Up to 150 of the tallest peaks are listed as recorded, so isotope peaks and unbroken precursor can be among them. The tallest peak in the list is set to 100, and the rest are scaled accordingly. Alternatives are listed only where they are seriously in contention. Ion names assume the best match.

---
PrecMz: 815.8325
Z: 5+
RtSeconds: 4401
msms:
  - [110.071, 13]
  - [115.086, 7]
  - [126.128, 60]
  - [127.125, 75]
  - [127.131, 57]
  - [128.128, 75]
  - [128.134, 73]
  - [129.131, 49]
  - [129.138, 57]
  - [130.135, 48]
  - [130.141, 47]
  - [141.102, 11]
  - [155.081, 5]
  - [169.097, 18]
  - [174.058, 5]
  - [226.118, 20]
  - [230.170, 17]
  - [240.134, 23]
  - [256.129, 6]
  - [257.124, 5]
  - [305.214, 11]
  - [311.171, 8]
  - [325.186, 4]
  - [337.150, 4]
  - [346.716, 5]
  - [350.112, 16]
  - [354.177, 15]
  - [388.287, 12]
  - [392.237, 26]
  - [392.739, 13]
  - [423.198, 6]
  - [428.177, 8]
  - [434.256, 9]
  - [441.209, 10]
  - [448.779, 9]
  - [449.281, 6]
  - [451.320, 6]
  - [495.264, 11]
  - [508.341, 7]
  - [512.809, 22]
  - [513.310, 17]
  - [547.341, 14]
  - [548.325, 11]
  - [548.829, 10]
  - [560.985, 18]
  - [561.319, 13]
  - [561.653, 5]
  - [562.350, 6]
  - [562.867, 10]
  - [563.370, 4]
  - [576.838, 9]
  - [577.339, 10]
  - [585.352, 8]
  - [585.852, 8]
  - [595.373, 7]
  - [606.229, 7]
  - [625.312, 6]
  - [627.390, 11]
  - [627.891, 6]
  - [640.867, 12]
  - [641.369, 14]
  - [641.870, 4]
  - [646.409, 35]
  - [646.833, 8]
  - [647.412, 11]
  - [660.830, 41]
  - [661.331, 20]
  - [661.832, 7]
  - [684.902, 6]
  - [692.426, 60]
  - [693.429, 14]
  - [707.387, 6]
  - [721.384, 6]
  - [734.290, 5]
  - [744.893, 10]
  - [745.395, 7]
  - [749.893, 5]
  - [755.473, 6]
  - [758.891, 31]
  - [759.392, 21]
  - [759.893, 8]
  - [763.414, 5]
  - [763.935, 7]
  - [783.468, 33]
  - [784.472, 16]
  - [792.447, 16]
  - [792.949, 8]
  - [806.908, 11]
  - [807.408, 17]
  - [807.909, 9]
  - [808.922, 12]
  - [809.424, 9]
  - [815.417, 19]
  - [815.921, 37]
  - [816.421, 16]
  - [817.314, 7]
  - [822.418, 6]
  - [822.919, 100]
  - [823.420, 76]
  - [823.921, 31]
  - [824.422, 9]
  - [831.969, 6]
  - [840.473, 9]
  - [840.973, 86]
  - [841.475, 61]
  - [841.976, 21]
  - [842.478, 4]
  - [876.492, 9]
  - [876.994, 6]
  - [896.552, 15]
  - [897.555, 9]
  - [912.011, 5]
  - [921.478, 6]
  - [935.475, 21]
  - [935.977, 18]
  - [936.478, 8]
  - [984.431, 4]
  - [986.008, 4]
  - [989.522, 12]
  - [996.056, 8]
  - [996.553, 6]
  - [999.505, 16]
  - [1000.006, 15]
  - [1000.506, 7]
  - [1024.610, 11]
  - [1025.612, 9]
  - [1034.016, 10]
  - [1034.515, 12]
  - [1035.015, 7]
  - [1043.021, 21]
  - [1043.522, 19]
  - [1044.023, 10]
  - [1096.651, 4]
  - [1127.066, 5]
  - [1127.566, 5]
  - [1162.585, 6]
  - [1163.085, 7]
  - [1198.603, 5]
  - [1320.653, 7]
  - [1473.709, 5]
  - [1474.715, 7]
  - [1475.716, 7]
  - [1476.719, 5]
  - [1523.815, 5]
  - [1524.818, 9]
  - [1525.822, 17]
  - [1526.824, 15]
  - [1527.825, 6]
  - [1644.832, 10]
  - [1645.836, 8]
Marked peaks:
451.320 y1
508.341 y2
595.373 y3
692.426 y4
346.716 y4++
562.867 y5++
627.390 y6++
684.902 y7++
763.935 y9++
792.447 y10++
840.973 y11++
560.985 y11+++
876.492 y12++
912.011 y13++
996.056 y15++
174.058 b1
625.312 b8++
1320.653 b9
660.830 b9++
758.891 b11++
1644.832 b12
822.919 b12++
935.475 b14++
999.505 b15++
1043.021 b16++
1127.066 b18++
1162.585 b19++
831.969 y11-H2O++
1034.016 b16-H2O++
141.102 internal AP-CO
155.081 internal PG
169.097 internal AP
226.118 internal QP
240.134 internal PAA
256.129 internal SPA
257.124 internal QQ
311.171 internal PAAA
325.186 internal PVQ
354.177 internal QPQ
428.177 internal PGGTD
441.209 internal PQQS
562.350 internal EK[TMTpro]
305.214 tag ion
126.128 tag reporter
127.125 tag reporter
127.131 tag reporter
128.128 tag reporter
128.134 tag reporter
129.131 tag reporter
129.138 tag reporter
130.135 tag reporter
130.141 tag reporter
561.319 y11+++ M+1
561.653 y11+++ M+2
563.370 y5++ M+1
627.891 y6++ M+1
661.331 b9++ M+1
661.832 b9++ M+2
693.429 y4 M+1
759.392 b11++ M+1
759.893 b11++ M+2
792.949 y10++ M+1
823.420 b12++ M+1
823.921 b12++ M+2
824.422 b12++ M+3
841.475 y11++ M+1
841.976 y11++ M+2
842.478 y11++ M+3
876.994 y12++ M+1
935.977 b14++ M+1
936.478 b14++ M+2
996.553 y15++ M+1
1000.006 b15++ M+1
1000.506 b15++ M+2
1034.515 b16-H2O++ M+1
1035.015 b16-H2O++ M+2
1043.522 b16++ M+1
1044.023 b16++ M+2
1127.566 b18++ M+1
1163.085 b19++ M+1
1645.836 b12 M+1
Hits:
1) [Acetyl]-MEEGGRDK[TMTpro]APVQPQQSPAAAPGGTDEK[TMTpro]PSGK[TMTpro] (confidence 99%)
Modified residues: acetylation on the N-terminus, a TMTpro tag on K8, a TMTpro tag on K27 and a TMTpro tag on K31; Molecular formula: C155[13C]21H287N43[15N]6O58S; Precursor mass error: -0.0 ppm; Intensity explained: 69%; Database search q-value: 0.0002; From protein: 26S proteasome non-ATPase regulatory subunit 2 (PSMD2, Q13200); Measured neutral mass: 4074.126 Da

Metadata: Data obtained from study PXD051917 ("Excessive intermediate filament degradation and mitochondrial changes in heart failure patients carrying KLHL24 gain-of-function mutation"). Sample origin: Homo sapiens. The digest was prepared with trypsin. The instrument in this experiment was Orbitrap Exploris 480; ions were fragmented by HCD.